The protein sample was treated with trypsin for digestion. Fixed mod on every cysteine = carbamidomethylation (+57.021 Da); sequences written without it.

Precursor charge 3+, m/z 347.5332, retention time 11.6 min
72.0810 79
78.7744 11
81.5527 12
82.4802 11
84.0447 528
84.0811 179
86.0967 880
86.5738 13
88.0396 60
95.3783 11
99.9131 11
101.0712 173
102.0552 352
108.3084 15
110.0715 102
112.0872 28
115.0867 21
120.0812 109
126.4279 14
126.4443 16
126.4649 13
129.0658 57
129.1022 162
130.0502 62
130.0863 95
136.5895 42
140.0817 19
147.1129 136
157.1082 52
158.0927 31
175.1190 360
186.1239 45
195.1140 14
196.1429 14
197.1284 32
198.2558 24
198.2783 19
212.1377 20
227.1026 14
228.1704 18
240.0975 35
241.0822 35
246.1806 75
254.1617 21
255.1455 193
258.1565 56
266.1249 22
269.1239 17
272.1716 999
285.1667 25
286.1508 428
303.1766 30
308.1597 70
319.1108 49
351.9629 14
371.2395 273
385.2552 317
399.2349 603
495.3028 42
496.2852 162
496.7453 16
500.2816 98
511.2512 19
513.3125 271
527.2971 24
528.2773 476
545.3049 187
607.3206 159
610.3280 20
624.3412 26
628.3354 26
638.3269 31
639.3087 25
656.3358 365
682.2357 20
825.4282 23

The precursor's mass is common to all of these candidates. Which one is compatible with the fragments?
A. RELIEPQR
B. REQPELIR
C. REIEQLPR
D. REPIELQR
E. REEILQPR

C: REIEQLPR.

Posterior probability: 99%
Fragment matches: 84.04 (imm E-H2O); 86.10 (imm L/I); 101.07 (imm Q); 102.06 (imm E); 112.09 (imm R-NH3); 136.59 (y2++); 157.11 (y1-H2O); 158.09 (y1-NH3); 175.12 (y1); 254.16 (y2-H2O); 255.15 (y2-NH3); 258.16 (a2); 269.12 (b2-NH3); 272.17 (y2); 286.15 (b2); 371.24 (a3); 385.26 (y3); 399.23 (b3); 495.30 (y4-H2O); 496.29 (y4-NH3); 500.28 (a4); 511.25 (b4-NH3); 513.31 (y4); 528.28 (b4); 624.34 (y5-H2O); 638.33 (b5-H2O); 639.31 (b5-NH3); 656.34 (b5)